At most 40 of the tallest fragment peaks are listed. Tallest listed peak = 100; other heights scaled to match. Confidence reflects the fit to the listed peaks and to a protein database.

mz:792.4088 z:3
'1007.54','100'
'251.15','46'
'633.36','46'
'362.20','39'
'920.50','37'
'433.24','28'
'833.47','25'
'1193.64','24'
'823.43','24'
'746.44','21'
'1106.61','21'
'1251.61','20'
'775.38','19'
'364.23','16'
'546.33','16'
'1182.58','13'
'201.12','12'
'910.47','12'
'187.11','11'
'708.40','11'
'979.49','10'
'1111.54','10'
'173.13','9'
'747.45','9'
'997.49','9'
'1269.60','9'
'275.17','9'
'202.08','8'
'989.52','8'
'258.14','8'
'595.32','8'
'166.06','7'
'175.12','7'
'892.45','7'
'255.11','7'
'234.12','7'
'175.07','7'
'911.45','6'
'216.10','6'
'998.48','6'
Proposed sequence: LHLGSSLDSSNASVSSSLSLASQK
Estimated confidence: 99%
Formula: C98H167N29O39 | Calculated mass: 2374.1976 Da | Mass error: +2.9 ppm | Intensity explained: 90% | Organism: Homo sapiens | Observed mass: 2374.205 Da | Order taken from the database: L1-H2, G4-S6, Q23-K24
Identified fragments:
'1007.54','100' y10
'251.15','46' b2
'633.36','46' y6
'362.20','39' y3
'920.50','37' y9
'433.24','28' y4
'833.47','25' y8
'1193.64','24' y12
'823.43','24' b8
'746.44','21' y7
'1106.61','21' y11
'1251.61','20' b13-H2O
'775.38','19' n/a
'364.23','16' b3
'546.33','16' y5
'1182.58','13' b12
'201.12','12' internal SL
'910.47','12' b9
'187.11','11' internal SV
'708.40','11' b7
'979.49','10' b10-H2O
'1111.54','10' b11
'173.13','9' internal SL-CO
'747.45','9' n/a
'997.49','9' b10
'1269.60','9' b13
'275.17','9' y2
'202.08','8' internal SN
'989.52','8' y10-H2O
'258.14','8' y2-NH3
'595.32','8' b6
'166.06','7' n/a
'175.12','7' n/a
'892.45','7' b9-H2O
'255.11','7' n/a
'234.12','7' n/a
'175.07','7' internal SS
'911.45','6' n/a
'216.10','6' internal SQ
'998.48','6' n/a

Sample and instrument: In terms of species, the sample is from Homo sapiens. Recorded for this sample: material: cell line; strain: OVCAR3. The digesting enzyme was trypsin. Fragmented by HCD.